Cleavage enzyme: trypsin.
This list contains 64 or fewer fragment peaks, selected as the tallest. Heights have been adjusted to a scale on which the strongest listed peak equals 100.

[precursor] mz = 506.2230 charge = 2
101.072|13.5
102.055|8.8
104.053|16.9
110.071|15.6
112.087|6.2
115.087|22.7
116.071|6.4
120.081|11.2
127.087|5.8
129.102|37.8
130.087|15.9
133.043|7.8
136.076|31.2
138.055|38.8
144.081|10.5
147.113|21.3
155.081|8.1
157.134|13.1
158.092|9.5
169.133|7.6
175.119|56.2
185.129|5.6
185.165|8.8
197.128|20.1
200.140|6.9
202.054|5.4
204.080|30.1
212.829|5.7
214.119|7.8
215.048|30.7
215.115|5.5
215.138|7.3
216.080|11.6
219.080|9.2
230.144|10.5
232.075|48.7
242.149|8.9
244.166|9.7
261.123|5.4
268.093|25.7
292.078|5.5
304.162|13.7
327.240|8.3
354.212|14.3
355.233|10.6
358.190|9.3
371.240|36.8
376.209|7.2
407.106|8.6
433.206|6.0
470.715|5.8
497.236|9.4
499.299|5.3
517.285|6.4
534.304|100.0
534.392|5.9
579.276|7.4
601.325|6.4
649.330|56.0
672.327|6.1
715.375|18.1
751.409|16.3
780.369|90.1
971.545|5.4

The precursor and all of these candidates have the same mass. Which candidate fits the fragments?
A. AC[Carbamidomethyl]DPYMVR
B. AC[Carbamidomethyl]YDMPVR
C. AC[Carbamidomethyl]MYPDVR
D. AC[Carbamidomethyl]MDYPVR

AC[Carbamidomethyl]MDYPVR, choice D. Tally of matched b and y ions: 3 for A, 4 for B, 4 for C and 6 for D.

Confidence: 0.99
Assigned peaks: 104.05 is Imm-M, 112.09 is Imm-R-NH3, 133.04 is Imm-C(cam), 136.08 is Imm-Y, 158.09 is y1-NH3, 169.13 is int. PV-CO, 175.12 is y1, 197.13 is int. PV, 204.08 is a2, 232.08 is b2, 261.12 is int. YP, 292.08 is int. C[Carbamidomethyl]M, 354.21 is y3-NH3, 371.24 is y3, 407.11 is int. C[Carbamidomethyl]MD, 534.30 is y4, 649.33 is y5, 780.37 is y6